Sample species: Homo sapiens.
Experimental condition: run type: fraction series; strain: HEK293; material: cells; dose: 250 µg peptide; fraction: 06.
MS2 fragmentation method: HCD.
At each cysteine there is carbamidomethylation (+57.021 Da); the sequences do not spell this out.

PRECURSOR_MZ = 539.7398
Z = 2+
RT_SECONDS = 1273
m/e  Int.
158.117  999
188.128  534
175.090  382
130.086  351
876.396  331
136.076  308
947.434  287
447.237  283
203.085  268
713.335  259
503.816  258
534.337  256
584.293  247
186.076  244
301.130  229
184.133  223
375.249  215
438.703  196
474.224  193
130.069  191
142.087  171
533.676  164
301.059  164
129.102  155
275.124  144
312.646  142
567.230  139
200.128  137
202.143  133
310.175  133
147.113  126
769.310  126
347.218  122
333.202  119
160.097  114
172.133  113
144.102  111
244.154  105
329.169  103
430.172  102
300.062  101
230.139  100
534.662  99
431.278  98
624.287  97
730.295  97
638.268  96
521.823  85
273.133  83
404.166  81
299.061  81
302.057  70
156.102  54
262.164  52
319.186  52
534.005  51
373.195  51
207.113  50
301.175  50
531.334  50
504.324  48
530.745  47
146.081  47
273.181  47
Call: MAYEHHYK (confidence 99%)
PTMs: none; Formula: C49H67N13O13S; Calculated mass: 1077.4702 Da; Bond coverage: 7 of 7; Residues the ladder does not order: none
Peaks accounted for: 147.113 y(1), 310.175 y(2), 447.237 y(3), 584.293 y(4), 713.335 y(5), 876.396 y(6), 438.703 y(6)++, 947.434 y(7), 474.224 y(7)++, 203.085 b(2), 769.310 b(6), 129.102 y(1)-H2O, 130.086 y(1)-NH3, 175.090 a(2), 530.745 p-H2O++, 404.166 internal-EHH, 430.172 internal-YEH, 567.230 internal-YEHH, 136.076 imm. Y